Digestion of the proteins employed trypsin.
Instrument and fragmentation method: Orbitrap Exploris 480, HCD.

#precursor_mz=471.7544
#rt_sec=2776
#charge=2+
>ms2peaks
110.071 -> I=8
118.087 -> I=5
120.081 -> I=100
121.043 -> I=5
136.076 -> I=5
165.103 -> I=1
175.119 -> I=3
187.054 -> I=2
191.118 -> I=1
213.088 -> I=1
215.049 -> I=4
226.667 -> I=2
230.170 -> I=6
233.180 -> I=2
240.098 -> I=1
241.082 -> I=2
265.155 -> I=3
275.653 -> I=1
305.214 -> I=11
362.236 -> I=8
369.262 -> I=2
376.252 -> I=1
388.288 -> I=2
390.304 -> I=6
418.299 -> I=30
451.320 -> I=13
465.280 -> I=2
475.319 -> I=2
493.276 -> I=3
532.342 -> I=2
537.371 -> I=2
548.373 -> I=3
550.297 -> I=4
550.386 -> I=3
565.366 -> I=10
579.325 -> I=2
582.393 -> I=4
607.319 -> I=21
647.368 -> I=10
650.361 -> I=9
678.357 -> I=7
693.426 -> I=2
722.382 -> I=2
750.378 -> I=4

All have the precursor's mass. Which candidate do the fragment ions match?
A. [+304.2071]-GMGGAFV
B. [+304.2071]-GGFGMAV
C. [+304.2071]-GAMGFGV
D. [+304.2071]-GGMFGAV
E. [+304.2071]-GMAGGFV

Select A ([+304.2071]-GMGGAFV). Looking at matched b and y ions, we get 7 for A, 2 for B, 2 for C, 3 for D and 5 for E.

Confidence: 0.98
Labelled peaks: 118.087 -> y(1); 265.155 -> y(2); 362.236 -> b(1); 493.276 -> b(2); 550.297 -> b(3); 607.319 -> b(4); 678.357 -> b(5); 465.280 -> a(2); 579.325 -> a(4); 650.361 -> a(5); 120.081 -> imm(F); 305.214 -> tag ion